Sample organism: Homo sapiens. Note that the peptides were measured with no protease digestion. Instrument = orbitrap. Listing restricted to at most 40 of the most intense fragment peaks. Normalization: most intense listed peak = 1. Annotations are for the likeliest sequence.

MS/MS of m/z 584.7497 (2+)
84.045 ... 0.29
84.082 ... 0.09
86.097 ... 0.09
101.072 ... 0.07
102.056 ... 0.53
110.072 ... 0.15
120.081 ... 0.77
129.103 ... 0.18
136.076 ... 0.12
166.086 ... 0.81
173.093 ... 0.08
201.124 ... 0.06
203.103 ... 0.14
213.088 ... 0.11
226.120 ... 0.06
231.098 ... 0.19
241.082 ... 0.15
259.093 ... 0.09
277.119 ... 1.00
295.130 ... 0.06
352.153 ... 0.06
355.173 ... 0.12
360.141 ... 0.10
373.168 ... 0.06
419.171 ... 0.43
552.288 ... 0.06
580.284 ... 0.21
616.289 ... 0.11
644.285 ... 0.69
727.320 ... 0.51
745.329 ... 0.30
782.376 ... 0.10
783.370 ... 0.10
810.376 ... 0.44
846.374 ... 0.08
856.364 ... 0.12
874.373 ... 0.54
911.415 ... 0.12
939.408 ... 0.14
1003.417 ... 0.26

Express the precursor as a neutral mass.
The m/z less the proton mass (1.00728), all multiplied by 2, is 1167.485 Da.

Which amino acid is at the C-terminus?
F, that is, phenylalanine.

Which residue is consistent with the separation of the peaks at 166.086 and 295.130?
They sit 129.044 apart, and that matches glutamate (E) (residue mass 129.043).

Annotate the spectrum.
- y(1) +F, 166.086
- y(2) +E, 295.130
- b(3) +M[Oxidation]RD, 419.171
- b(5) +PQ, 644.285
- b(6) +T, 745.329
- b(6)(2+), 373.168
- b(7) +E, 874.373
- b(8) +E, 1003.417
- y(2)-H2O, 277.119
- b(3)-CH4SO, 355.173
- b(5)-CH4SO, 580.284
- b(6)-H2O, 727.320
- b(7)-CH4SO, 810.376
- b(7)-H2O, 856.364
- a(5), 616.289
- a(7), 846.374
- internal TE-CO, 203.103
- internal DP, 213.088
- internal PQ, 226.120
- internal TE, 231.098
- internal EE-H2O, 241.082
- internal EE, 259.093
- internal TEE, 360.141
- Imm-E-H2O, 84.045
- Imm-Q, 101.072
- Imm-E, 102.056
- Imm-F, 120.081

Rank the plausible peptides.
M[Oxidation]RDPQTEEF
Chance of being right: 99%
Alternative assignments: -

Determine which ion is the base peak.
m/z 277.119: y(2)-H2O, the last 2 residues (EF), charge 1+ after loss of water.

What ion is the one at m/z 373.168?
m/z 373.168 is b(6)(2+): the first 6 residues (MRDPQT), charge 2+.

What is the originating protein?
17S U2 SnRNP complex component HTATSF1 (HTATSF1, O43719), residues 160 to 168.